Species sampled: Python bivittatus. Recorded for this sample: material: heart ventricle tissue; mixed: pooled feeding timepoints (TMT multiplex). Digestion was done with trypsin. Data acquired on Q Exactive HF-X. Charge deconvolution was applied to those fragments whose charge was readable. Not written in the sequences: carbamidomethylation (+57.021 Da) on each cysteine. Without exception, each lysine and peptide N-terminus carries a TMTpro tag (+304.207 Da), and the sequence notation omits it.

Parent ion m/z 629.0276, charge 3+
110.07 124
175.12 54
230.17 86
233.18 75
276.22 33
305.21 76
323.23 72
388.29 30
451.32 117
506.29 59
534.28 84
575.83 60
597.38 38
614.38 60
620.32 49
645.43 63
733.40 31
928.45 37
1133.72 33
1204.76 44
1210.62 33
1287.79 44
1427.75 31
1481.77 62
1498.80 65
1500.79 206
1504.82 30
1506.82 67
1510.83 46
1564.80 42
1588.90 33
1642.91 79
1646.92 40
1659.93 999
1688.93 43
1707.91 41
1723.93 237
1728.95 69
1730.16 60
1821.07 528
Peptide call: NDM[Oxidation]ASKYK, 90%
Chemical formula: C64[13C]21H140N14[15N]6O24S
Calculated mass: 1884.0597 Da
Explained intensity: 13%
Cleavages seen: 5 of 7
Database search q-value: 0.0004
Precursor neutral mass: 1884.061 Da
Marked peaks:
305.21 → whole tag
451.32 → y1+
506.29 → a2+
534.28 → b2+
614.38 → y2+
1133.72 → y4+
1204.76 → y5+
1287.79 → y6-CH4SO+